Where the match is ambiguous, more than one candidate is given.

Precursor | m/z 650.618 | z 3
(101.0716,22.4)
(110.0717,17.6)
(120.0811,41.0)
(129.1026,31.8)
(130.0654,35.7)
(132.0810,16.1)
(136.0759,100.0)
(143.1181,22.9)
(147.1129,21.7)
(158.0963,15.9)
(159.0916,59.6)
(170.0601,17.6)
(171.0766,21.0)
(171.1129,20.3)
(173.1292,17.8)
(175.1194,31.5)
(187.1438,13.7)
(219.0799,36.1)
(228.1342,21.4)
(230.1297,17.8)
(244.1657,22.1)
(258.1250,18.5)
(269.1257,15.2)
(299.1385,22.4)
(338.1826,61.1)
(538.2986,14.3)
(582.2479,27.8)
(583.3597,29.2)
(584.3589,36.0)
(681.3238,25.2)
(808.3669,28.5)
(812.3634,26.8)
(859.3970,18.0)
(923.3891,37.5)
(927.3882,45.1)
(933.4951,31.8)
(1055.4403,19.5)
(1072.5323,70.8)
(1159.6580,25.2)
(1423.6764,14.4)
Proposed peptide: WAYYNDTLDYDM[+15.9949]HVK, probability 90%
Modified residues: oxidation on M12; Matched intensity: 30%; Order not fixed by the main ion series: W1-A2, Y3-L8, Y10-V14
Ion assignments: [(110.0717, "H immonium"), (129.1026, "y1-H2O"), (136.0759, "Y immonium"), (147.1129, "y1"), (159.0916, "W immonium"), (230.1297, "a2"), (258.1250, "b2"), (808.3669, "y6"), (859.3970, "y7-CH4SO"), (923.3891, "y7")]

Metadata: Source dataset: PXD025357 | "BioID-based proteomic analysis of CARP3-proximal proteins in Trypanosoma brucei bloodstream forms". The material is from Trypanosoma brucei. The sample: material: cells; time: bloodstream form. Digested with trypsin. The instrument used was Q Exactive. Processing: isotope clusters collapsed and converted to charge 1; other peaks left as measured.